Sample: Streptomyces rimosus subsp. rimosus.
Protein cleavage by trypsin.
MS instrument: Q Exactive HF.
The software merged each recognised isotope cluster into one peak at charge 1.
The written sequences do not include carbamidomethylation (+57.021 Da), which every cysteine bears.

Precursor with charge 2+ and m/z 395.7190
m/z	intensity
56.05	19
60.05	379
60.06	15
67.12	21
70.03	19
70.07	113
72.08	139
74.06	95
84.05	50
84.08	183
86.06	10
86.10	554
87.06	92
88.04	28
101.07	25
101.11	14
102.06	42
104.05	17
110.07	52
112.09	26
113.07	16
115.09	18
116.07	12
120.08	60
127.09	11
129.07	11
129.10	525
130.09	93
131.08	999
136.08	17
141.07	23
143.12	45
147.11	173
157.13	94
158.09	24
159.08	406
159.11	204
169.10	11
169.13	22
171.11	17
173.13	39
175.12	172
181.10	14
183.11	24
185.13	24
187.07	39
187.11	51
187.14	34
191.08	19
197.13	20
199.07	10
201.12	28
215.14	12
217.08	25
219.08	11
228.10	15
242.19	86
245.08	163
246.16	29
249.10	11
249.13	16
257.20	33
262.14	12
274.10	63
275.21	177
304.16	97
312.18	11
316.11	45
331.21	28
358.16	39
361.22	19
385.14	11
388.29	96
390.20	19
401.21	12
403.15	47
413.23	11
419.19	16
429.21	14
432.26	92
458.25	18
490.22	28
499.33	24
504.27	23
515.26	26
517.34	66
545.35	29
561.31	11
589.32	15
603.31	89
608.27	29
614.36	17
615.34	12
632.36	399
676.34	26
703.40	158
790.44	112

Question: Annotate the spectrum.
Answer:
| m/z | ion |
|---|---|
| 60.05 | a1 |
| 84.05 | imm E-H2O |
| 84.08 | imm K-NH3 |
| 86.10 | imm L/I |
| 88.04 | imm D |
| 101.11 | imm K |
| 102.06 | imm E |
| 129.10 | y1-H2O |
| 130.09 | y1-NH3 |
| 131.08 | a2 |
| 141.07 | b2-H2O |
| 147.11 | y1 |
| 159.08 | b2 |
| 187.07 | AD internal |
| 217.08 | DE-CO internal |
| 242.19 | IK internal |
| 245.08 | DE internal |
| 257.20 | y2-H2O |
| 274.10 | b3 |
| 275.21 | y2 |
| 316.11 | ADE internal |
| 358.16 | DEI internal |
| 385.14 | b4-H2O |
| 388.29 | y3 |
| 403.15 | b4 |
| 499.33 | y4-H2O |
| 517.34 | y4 |
| 614.36 | y5-H2O |
| 615.34 | y5-NH3 |
| 632.36 | y5 |
| 703.40 | y6 |

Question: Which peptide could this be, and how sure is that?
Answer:
1. SADEIKK - 0.99